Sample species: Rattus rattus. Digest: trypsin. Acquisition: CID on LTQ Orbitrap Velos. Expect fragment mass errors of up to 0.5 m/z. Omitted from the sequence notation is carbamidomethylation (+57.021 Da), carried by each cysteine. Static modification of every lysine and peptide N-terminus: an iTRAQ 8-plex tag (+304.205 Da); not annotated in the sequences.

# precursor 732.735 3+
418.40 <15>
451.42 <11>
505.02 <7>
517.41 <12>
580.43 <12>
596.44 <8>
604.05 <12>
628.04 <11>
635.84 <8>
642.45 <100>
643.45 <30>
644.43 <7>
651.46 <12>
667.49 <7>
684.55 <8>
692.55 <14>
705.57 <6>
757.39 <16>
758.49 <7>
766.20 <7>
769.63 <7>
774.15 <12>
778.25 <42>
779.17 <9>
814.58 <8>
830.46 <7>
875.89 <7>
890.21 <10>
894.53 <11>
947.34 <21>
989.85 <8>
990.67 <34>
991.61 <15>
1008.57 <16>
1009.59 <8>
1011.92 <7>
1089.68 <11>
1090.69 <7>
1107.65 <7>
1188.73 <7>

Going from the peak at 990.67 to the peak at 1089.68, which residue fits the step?
The observed gap, 99.01, agrees with the residue mass of valine (V), 99.07.

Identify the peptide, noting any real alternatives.
LVTSIGDVVNHDPVVGDR [confident]

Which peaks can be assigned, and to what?
642.45,y6
757.39,y7
894.53,y8
1008.57,y9
505.02,y9^2
1107.65,y10
604.05,y11^2
890.21,y17^2
418.40,b1
517.41,b2
705.57,b4
990.67,b7
1089.68,b8
778.25,b12^2
1011.92,b17^2
643.45,y6 iso1
758.49,y7 iso1
991.61,b7 iso1
1009.59,y9 iso1
1090.69,b8 iso1

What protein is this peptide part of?
Glycogen phosphorylase, brain form (Pygb, P53534, Rattus norvegicus), residues 623 to 640.